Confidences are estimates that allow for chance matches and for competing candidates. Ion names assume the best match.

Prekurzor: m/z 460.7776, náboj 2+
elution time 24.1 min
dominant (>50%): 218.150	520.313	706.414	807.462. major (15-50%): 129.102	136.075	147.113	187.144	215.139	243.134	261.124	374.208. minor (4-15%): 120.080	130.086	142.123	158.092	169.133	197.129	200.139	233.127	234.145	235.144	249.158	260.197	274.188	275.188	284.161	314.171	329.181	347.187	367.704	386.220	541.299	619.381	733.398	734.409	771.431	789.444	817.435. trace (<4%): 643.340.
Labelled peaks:
  147.113 y1
  260.197 y2
  520.313 y4
  619.381 y5
  706.414 y6
  807.462 y7
  215.139 b2
  129.102 y1-18
  130.086 y1-17
  789.444 y7-18
  197.129 b2-18
  284.161 b3-18
  643.340 b6-18
  187.144 a2
  233.127 int(PY-28)
  261.124 int(PY)
  374.208 int(PYI)
  136.075 immonium Y
Candidates, best first:
1. ITSVPYIK (prob. 0.99)
PTMs: none
Chemical formula: C44H73N9O12
Monoisotopic mass: 919.5379 Da
Mass error: +3.0 ppm
Bond coverage: 6 of 7
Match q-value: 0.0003
Protein match: 3-phosphoshikimate 1-carboxyvinyltransferase (aroA, F0RDQ4)
Organism: Cellulophaga lytica
Measured neutral mass: 919.541 Da

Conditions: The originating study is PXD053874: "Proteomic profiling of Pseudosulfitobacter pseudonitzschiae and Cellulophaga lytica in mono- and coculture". The study's record names Cellulophaga lytica and Pseudosulfitobacter pseudonitzschiae. Sample details: material: cells from agar colonies; medium: RMAR agar (1.2% agar). Proteolytic enzyme: trypsin. Precursors were fragmented using HCD; instrument: Orbitrap Exploris 480.